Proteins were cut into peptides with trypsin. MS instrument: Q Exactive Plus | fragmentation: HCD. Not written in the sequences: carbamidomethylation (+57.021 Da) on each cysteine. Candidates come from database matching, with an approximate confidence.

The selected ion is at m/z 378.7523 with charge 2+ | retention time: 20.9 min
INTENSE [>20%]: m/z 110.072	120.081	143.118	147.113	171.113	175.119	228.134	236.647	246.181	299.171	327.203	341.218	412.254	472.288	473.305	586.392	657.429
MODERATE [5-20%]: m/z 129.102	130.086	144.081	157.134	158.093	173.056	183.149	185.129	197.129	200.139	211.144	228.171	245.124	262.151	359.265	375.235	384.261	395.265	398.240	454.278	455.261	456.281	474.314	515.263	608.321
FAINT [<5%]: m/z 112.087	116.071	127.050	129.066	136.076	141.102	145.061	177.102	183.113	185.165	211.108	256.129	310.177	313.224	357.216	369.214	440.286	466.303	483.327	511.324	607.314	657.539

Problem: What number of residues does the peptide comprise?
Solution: Residue count: 7.

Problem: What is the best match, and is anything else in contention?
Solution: VAINLVK, 0.99

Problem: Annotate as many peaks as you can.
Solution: [(129.102, "y(1)-H2O"), (130.086, "y(1)-NH3"), (143.118, "a(2)"), (147.113, "y(1)"), (171.113, "b(2)"), (228.171, "y(2)-H2O"), (246.181, "y(2)"), (299.171, "int AIN"), (327.203, "int NLV"), (341.218, "int INL"), (359.265, "y(3)"), (398.240, "b(4)"), (412.254, "int AINL"), (440.286, "int INLV"), (456.281, "y(4)-NH3"), (473.305, "y(4)"), (483.327, "a(5)"), (511.324, "b(5)"), (586.392, "y(5)"), (657.429, "y(6)")]

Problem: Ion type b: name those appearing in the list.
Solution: b2, b4 and b5.